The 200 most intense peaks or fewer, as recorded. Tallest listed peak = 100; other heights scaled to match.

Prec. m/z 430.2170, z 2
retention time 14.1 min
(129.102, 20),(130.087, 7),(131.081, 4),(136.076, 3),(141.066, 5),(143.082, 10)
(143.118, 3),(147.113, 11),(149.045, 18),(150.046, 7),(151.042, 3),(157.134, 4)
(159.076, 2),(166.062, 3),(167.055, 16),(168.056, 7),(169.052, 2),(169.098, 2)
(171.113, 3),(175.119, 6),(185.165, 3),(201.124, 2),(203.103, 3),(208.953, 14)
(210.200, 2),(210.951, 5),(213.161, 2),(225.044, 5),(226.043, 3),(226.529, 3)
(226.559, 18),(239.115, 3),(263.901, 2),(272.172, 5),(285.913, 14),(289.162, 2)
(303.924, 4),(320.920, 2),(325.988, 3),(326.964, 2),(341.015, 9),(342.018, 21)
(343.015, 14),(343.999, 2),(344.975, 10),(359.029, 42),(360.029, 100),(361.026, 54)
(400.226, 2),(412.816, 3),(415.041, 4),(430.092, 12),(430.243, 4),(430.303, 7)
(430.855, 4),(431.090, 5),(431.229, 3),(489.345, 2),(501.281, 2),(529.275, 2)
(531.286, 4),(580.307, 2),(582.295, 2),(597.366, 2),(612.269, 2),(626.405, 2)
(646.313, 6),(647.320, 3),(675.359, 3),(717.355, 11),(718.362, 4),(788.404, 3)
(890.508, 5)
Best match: AAADELNR
P(correct): 90%
Modifications: none
Formula: C34H58N12O14
Error: -0.1 ppm
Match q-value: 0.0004
Protein: BTB domain-containing protein (FOMPIDRAFT_1047392, S8FXR5)
Residues: 157-164
Measured neutral mass: 858.419 Da
Order not fixed by the main ion series: E5-L6
Explained peaks:
143.082 → b2
175.119 → y1
289.162 → y2
531.286 → y4
646.313 → y5
647.320 → y5 M+1
717.355 → y6
718.362 → y6 M+1
788.404 → y7

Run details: The sample was taken from Fomitopsis pinicola. Digestion protease: trypsin. Instrument | Orbitrap Exploris 480.